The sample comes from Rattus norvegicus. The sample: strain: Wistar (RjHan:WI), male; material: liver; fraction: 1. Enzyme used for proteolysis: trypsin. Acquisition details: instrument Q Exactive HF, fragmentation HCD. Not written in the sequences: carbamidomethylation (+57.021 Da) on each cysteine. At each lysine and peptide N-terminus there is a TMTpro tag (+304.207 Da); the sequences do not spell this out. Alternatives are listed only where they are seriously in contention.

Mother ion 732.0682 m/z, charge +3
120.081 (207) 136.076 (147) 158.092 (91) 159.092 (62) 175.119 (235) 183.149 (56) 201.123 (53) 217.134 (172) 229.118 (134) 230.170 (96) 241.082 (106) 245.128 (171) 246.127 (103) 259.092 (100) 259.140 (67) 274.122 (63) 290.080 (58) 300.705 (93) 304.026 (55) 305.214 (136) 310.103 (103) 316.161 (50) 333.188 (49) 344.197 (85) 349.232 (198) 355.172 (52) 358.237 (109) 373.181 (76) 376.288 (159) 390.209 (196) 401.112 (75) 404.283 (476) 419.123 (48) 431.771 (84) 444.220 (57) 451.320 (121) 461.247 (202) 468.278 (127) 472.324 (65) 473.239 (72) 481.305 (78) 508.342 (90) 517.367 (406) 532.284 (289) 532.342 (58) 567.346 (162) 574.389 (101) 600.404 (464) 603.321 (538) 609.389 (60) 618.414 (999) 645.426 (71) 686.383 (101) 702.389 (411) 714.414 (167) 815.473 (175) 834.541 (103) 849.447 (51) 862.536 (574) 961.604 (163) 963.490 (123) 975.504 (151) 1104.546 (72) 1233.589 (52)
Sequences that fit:
1. VLTPFVEECLVAAAGGTR - confident
Mods: only the fixed ones
Precursor mass error: +1.8 ppm
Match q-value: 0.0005
Species: Rattus norvegicus
Termini: one end was not made by the enzyme
Residues whose order the peaks leave open: P4-F5, G16-T17
Peak annotations: 618.414 -> b3, 862.536 -> b5, 603.321 -> y7, 404.283 -> b1, 600.404 -> b3-18, 702.389 -> y8, 517.367 -> b2, 532.284 -> y6, 175.119 -> y1, 120.081 -> imm F, 461.247 -> y5, 390.209 -> y4, 815.473 -> y9, 217.134 -> internal-PF-28, 245.128 -> internal-PF, 961.604 -> b6, 376.288 -> a1, 975.504 -> y10, 305.214 -> cleaved tag, 229.118 -> internal-VE, 241.082 -> internal-EE-18, 834.541 -> a5, 246.127 -> internal-CL-28, 259.092 -> internal-EE, 158.092 -> y1-17, 344.197 -> internal-PFV, 373.181 -> y4-17, 401.112 -> internal-EEC-18, 473.239 -> internal-PFVE, 1104.546 -> y11, 259.140 -> y2-17, 274.122 -> internal-CL, 290.080 -> internal-EC, 444.220 -> y5-17, 201.123 -> internal-VE-28, 1233.589 -> y12, 316.161 -> y3-17, 333.188 -> y3, 419.123 -> internal-EEC